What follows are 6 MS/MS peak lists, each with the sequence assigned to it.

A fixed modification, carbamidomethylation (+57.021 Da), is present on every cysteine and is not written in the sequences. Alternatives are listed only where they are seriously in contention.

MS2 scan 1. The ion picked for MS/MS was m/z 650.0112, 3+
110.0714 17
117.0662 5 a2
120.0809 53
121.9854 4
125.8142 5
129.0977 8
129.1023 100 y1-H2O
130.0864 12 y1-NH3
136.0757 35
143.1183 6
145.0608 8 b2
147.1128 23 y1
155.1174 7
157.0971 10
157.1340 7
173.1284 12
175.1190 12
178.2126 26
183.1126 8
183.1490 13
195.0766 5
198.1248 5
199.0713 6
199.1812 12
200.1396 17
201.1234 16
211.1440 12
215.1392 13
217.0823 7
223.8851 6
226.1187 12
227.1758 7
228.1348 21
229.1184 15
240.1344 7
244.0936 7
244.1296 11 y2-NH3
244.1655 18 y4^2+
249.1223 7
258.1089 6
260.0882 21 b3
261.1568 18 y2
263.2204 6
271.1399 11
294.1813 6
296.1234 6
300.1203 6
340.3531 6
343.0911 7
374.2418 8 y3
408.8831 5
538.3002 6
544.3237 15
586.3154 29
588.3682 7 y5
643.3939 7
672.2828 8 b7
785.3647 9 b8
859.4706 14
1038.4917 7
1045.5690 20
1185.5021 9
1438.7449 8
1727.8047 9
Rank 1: SGDIDPSIINLM(ox)STILNK selected as M+1
Confidence: fairly high
Modified residues: oxidation on M12
Bonds covered: 9 of 17

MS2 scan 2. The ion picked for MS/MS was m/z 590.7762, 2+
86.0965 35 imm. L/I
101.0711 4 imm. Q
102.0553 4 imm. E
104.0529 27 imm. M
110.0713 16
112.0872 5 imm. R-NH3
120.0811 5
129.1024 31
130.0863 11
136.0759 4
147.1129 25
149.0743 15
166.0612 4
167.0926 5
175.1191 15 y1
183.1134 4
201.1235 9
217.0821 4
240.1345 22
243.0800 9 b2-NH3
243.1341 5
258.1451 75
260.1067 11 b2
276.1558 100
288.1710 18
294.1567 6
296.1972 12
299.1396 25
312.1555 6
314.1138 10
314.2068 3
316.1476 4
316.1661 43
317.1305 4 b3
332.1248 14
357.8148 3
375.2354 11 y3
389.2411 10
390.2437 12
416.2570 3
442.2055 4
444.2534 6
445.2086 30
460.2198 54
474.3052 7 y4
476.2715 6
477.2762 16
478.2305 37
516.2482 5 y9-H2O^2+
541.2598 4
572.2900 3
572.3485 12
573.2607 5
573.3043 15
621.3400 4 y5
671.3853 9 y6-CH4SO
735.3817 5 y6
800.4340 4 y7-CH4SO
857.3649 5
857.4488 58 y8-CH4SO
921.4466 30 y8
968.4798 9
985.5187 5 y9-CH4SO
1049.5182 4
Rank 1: MQGENM(ox)VSIR
Confidence: high
Modified residues: oxidation on M6
Mass error: +0.2 ppm
Bonds covered: 7 of 9

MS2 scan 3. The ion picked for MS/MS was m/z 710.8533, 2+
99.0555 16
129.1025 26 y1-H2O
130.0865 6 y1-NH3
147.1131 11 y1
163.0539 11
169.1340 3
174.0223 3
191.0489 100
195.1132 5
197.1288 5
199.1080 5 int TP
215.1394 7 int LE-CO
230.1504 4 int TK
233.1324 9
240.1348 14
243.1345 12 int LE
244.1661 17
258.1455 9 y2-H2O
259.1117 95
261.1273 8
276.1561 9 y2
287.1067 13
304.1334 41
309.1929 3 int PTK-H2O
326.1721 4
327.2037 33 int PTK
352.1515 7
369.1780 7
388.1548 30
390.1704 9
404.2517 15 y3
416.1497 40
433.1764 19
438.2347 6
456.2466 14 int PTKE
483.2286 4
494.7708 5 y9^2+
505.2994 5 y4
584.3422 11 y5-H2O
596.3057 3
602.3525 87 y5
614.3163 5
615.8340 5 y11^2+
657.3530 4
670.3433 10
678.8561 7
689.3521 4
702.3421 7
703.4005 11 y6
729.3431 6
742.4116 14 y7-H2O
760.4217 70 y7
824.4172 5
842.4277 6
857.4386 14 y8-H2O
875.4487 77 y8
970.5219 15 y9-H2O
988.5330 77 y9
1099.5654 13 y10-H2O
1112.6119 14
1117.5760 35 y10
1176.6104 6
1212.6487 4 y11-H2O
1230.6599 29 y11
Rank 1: (ac)-M(ox)LELDGTPTKEK selected as M+1
Confidence: fairly high
Modified residues: acetylation on the N-terminus and oxidation on M1
Bonds covered: 11 of 11

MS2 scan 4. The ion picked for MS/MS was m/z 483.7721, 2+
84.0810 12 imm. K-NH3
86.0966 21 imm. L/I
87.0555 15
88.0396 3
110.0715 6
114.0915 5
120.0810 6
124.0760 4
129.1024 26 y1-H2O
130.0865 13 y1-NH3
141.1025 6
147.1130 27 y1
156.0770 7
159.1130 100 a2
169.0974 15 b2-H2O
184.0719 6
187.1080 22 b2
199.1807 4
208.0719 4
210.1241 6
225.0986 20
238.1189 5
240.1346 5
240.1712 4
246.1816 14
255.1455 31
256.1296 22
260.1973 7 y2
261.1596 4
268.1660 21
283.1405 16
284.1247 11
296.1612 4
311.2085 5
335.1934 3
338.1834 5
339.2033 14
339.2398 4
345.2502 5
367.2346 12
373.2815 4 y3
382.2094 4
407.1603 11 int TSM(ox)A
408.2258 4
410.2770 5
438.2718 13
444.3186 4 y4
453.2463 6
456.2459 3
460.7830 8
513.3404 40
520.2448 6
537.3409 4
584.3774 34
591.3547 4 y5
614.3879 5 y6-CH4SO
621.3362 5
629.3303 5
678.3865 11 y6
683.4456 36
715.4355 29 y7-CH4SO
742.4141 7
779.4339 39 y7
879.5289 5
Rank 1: SVTSM(ox)AILK selected as M+1
Confidence: high
Modified residues: oxidation on M5
Bonds covered: 7 of 8

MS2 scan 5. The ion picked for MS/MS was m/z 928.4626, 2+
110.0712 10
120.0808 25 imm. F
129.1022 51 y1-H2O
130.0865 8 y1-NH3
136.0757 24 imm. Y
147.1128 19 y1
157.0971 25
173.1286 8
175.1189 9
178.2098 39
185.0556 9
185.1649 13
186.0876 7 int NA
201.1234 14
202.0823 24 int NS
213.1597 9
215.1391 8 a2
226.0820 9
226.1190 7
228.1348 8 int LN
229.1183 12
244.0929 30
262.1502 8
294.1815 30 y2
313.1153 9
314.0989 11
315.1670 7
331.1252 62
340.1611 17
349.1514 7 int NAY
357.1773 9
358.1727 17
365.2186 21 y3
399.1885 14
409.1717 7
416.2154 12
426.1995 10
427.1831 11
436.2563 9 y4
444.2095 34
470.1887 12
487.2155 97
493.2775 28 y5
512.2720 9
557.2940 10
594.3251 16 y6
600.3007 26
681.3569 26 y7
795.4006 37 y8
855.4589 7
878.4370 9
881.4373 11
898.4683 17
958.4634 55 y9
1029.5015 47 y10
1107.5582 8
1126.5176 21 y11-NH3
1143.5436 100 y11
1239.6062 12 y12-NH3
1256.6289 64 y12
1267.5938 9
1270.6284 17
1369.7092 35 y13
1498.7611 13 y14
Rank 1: (ac)-LSN(deam)ELLNAYNSTGAAFK
Confidence: high
Modified residues: acetylation on the N-terminus and deamidation on N3
Mass error: +5.8 ppm
Bonds covered: 14 of 16

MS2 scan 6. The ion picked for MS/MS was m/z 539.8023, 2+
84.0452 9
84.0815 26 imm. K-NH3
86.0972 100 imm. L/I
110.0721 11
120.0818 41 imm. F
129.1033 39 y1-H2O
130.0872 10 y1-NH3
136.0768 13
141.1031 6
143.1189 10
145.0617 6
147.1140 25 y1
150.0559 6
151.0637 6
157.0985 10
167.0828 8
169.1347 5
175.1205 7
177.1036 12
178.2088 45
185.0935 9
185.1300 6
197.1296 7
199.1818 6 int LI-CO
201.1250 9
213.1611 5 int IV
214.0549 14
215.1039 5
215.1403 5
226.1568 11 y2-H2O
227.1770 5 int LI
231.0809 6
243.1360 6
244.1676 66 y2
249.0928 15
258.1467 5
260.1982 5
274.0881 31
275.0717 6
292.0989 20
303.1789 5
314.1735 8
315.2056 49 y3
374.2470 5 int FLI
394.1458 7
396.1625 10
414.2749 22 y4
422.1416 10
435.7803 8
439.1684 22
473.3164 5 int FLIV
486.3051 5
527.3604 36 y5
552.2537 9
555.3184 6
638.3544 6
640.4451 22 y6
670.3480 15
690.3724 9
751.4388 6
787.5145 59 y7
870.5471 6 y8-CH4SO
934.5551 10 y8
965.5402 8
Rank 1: (ac)-TM(ox)FLIVAPK selected as M+1
Confidence: fairly high
Modified residues: acetylation on the N-terminus and oxidation on M2
Bonds covered: 8 of 8

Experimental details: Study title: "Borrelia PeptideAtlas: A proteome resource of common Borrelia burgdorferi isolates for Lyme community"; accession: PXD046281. Sample from Borreliella burgdorferi. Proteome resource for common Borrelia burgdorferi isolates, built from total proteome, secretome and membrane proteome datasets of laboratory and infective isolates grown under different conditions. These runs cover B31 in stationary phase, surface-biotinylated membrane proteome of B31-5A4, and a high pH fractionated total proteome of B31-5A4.